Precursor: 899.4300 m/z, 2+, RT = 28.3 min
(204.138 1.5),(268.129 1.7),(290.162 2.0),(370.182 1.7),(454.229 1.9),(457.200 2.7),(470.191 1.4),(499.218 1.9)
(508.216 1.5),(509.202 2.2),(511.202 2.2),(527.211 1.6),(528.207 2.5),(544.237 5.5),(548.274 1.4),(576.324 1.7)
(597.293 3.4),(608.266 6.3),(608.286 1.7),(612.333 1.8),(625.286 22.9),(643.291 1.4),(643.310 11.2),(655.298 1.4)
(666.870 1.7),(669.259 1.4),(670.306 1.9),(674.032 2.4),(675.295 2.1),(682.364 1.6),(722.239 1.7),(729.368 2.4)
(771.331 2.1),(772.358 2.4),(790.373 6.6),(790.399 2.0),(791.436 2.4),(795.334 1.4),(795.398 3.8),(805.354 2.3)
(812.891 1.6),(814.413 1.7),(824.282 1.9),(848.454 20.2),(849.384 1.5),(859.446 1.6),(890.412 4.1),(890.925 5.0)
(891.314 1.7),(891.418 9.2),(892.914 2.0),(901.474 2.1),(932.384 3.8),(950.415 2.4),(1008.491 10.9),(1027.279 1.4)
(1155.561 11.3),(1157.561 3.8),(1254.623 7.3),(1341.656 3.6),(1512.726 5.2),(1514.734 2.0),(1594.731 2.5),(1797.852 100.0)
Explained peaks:
y2 204.138
b3-H2O 268.129
b5 457.200
b6-NH3 527.211
b6 544.237
int. D(cam)YLV 548.274
b7-H2O 625.286
b7 643.310
b8-H2O 772.358
b8 790.373
y7 848.454
precursor-H2O 2+ 890.412
precursor-NH3 2+ 890.925
b9-H2O 932.384
b9 950.415
y8 1008.491
y9 1155.561
y10 1254.623
y11 1341.656
y13 1512.726
b14 1594.731
precursor 1797.852
Likeliest peptide: DGLGNSVFC(cam)PD(cam)YLVGK [35%]

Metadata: Cleavage enzyme: trypsin. Mass spectrometer used: timsTOF Pro.